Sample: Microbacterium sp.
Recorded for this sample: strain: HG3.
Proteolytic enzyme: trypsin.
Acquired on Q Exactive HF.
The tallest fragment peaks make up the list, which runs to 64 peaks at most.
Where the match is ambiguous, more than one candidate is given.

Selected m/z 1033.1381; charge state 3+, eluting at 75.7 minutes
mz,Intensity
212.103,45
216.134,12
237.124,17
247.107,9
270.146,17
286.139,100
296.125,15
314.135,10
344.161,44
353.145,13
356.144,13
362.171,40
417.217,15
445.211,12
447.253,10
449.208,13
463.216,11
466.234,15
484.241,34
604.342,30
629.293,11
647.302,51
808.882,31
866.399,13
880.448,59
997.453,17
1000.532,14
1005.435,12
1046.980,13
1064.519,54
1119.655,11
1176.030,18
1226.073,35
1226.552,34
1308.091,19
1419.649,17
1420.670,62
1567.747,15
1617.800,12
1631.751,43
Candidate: IGDPTYTEQVFDDGSGTRYDFEGATISR
ID confidence: strong
Molecular formula: C134H197N35O50; Calculated monoisotopic mass: 3096.3949 Da; Precursor error: -0.8 ppm; Matched intensity: 53%; Backbone bonds with an ion: 9 of 27; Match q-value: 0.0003; Precursor neutral mass: 3096.392 Da; Residues the ladder does not order: I1-D3, P4-T5, T7-Q9, F11-D12, G14-D20, F21-E22, G23-R28
Marked peaks: 286.14 b3; 296.13 DPT-H2O internal; 314.14 DPT internal; 344.16 PTY-H2O internal; 362.17 PTY internal; 463.22 PTYT internal; 466.23 b5-H2O; 484.24 b5; 604.34 y6; 629.29 b6-H2O; 647.30 b6; 808.88 y15^2+; 866.40 y16^2+; 880.45 y8; 997.45 y18^2+; 1005.44 b9; 1046.98 y19^2+; 1226.07 y22^2+